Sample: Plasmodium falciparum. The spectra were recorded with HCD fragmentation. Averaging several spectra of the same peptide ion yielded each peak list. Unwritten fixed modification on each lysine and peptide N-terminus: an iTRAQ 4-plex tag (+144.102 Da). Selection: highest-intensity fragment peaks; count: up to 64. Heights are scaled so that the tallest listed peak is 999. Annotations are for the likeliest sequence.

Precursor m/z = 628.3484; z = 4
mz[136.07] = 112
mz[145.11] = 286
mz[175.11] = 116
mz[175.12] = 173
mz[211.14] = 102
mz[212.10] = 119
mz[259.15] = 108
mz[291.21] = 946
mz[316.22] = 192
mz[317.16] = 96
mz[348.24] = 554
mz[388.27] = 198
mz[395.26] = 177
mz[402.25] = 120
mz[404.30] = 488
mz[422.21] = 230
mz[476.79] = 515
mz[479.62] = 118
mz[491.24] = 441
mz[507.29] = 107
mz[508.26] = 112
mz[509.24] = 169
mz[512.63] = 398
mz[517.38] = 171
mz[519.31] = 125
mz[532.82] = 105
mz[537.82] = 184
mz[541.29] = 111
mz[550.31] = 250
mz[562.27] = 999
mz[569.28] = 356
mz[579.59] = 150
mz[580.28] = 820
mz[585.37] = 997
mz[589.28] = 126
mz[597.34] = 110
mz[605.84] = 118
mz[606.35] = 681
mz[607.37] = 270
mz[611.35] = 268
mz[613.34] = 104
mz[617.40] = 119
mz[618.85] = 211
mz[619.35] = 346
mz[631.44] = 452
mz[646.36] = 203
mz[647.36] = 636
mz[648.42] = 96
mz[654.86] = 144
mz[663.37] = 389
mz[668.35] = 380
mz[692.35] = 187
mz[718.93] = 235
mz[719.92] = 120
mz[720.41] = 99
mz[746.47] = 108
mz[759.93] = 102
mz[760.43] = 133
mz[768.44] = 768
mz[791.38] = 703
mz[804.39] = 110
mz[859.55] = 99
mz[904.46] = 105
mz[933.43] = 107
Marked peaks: y1 +R (175.12), y4 +AIK (631.44), y4^2+ (316.22), y5 +D (746.47), y6 +I (859.55), y8^2+ +SQ (537.82), y9^2+ +H (606.35), y10^2+ +N (663.37), y11^2+ +L (719.92), y12^2+ +P (768.44), y12^3+ (512.63), b1 +N (259.15), b2 +Y (422.21), b3 +S (509.24), b4 +A (580.28), b6 +PN (791.38), b7 +L (904.46), y9-18^2+ (597.34), y10-17^2+ (654.86), y12-17^2+ (759.93), b3-18 (491.24), b4-18 (562.27), internal-PL (211.14), internal-PN (212.10), internal-LAPL (395.26), immonium Y (136.07), whole tag (145.11), y11^2+ isotope (720.41), y12-17^2+ isotope (760.43)
First choice: NYSAPNLAPLNHSQIDAIKR - almost certain, 99%
Modified residues: only the fixed ones
Elemental formula: C105[13C]6H180N32[15N]2O32
Calculated mass: 2509.3645 Da
Matched intensity: 48%
Order not fixed by the main ion series: P5-N6, S13-Q14, A17-K19